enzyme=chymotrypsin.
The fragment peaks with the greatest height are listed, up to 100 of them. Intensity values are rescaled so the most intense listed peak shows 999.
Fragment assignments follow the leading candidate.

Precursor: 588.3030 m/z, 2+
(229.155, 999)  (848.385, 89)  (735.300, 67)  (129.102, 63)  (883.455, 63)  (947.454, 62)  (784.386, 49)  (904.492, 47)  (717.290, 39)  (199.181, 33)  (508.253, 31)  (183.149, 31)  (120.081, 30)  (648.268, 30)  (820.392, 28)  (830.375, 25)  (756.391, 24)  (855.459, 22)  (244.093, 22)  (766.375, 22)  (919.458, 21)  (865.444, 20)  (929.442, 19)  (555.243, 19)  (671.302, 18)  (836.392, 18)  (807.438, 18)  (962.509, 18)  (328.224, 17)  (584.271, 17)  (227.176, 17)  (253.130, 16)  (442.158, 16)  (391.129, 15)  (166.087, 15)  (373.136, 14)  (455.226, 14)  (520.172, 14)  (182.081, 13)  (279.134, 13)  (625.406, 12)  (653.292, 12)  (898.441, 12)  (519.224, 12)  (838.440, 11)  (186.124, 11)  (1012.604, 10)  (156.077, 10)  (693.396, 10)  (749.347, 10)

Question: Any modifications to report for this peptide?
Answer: Yes. What should be reported: oxidation on M2.

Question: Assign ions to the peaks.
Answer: 229.155 y2 | 328.224 y3 | 519.224 b4 | 648.268 b5 | 735.300 b6 | 848.385 b7 | 947.454 b8 | 455.226 b4-CH4SO | 584.271 b5-CH4SO | 671.302 b6-CH4SO | 717.290 b6-H2O | 784.386 b7-CH4SO | 830.375 b7-H2O | 883.455 b8-CH4SO | 929.442 b8-H2O | 820.392 a7 | 919.458 a8 | 244.093 NE internal | 373.136 NEE internal | 391.129 M[+15.9949]NE internal | 520.172 M[+15.9949]NEE internal

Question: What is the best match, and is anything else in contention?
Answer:
1. KM[+15.9949]NEESIVPL - 99%

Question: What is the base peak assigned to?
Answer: The signal at m/z 229.155 corresponds to y2, namely the last 2 residues (PL), charge 1+.

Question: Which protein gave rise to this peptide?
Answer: Major sperm protein (CELE_T22B3.3, Q22660), residues 27 to 36.